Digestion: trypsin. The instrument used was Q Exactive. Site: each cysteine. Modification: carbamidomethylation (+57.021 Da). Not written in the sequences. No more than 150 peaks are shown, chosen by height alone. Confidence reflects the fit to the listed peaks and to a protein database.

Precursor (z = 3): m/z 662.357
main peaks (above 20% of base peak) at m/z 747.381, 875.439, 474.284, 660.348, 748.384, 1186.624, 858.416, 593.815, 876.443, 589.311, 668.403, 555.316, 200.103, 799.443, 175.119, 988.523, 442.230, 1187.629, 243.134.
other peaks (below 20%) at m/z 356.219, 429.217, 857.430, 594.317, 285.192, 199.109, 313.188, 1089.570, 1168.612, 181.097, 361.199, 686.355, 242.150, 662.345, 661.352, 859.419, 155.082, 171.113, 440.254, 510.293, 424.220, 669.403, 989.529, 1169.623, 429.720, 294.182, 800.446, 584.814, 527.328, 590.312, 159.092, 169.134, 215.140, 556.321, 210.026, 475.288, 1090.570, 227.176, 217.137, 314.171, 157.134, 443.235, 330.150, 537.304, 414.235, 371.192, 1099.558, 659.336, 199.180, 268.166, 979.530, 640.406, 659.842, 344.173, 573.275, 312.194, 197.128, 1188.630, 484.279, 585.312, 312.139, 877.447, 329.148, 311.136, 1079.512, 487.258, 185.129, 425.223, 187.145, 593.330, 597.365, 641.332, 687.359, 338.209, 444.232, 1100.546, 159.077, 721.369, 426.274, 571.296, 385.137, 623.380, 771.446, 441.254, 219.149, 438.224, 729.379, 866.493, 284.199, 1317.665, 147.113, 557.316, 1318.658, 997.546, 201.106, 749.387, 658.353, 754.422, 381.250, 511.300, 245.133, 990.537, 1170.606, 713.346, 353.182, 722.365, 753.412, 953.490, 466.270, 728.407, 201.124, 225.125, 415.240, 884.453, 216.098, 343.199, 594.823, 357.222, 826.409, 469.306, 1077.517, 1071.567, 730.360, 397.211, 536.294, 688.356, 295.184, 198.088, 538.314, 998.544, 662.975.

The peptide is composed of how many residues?
Peptide length = 18 residues.

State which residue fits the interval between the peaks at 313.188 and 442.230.
A gap of 129.042 fits glutamate (E), residue mass 129.043.

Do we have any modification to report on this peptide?
No reportable modification.

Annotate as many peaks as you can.
int(AL-28) 157.134
int(SA) 159.077
immonium W 159.092
int(PT-28) 171.113
y1 175.119
int(PT-18) 181.097
int(AL) 185.129
int(TI-28) 187.145
int(TI-18) 197.128
int(QS-18) 198.088
int(PT) 199.109
int(IL-28) 199.180
b3 200.103
b3+i 201.106
int(TI) 215.140
int(QS) 216.098
int(LM-28) 217.137
int(LE-18) 225.125
int(IL) 227.176
int(IQ) 242.150
int(LE) 243.134
int(LM) 245.133
a4 285.192
int(PTI-18) 294.182
int(PTI-18)+i 295.184
int(MPT-18) 312.139
int(PTI) 312.194
b4 313.188
int(ALE) 314.171
int(MPT) 330.150
int(LEI-18) 338.209
int(TIQ) 343.199
y2-17 344.173
int(LEI) 356.219
int(LEI)+i 357.222
y2 361.199
int(GALE) 371.192
a5 414.235
a5+i 415.240
b5-18 424.220
b5-18+i 425.223
y7-18^2 429.217
y7-18^2+i 429.720
y7^2 438.224
int(PTIQ) 440.254
int(PTIQ)+i 441.254
b5 442.230
int(LMPT) 443.235
int(LEIL) 469.306
y3 474.284
y3+i 475.288
int(EILM) 487.258
b6-18 537.304
b6 555.316
b6+i 556.321
y4-18 571.296
y10-18^2 584.814
y10-18^2+i 585.312
y4 589.311
y4+i 590.312
y10^2 593.815
y10^2+i 594.317
y10^2+2i 594.823
a7 640.406
y11^2 659.336
y11^2+i 659.842
y5 660.348
y5+i 661.352
b7 668.403
b7+i 669.403
y6-17 730.360
y6 747.381
y6+i 748.384
y6+2i 749.387
a8 771.446
b8 799.443
b8+i 800.446
y7-18 857.430
y7-17 858.416
y7-17+i 859.419
y7 875.439
y7+i 876.443
y7+2i 877.447
b10-18 979.530
y8 988.523
y8+i 989.529
y8+2i 990.537
b10 997.546
b10+i 998.544
y9-18 1071.567
y9 1089.570
y9+i 1090.570
y10-18 1168.612
y10-18+i 1169.623
y10 1186.624
y10+i 1187.629
y10+2i 1188.630
y11 1317.665
y11+i 1318.658

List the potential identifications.
AGALEILMPTIQSADLWR (almost certain, 99%)

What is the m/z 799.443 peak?
At m/z 799.443: b8, corresponding to the first 8 residues (AGALEILM), charge 1+.

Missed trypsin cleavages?
Zero missed sites.

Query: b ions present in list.
b3, b4, b5, b6, b7, b8 and b10.

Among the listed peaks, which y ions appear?
y1, y2, y3, y4, y5, y6, y7, y8, y9, y10 and y11.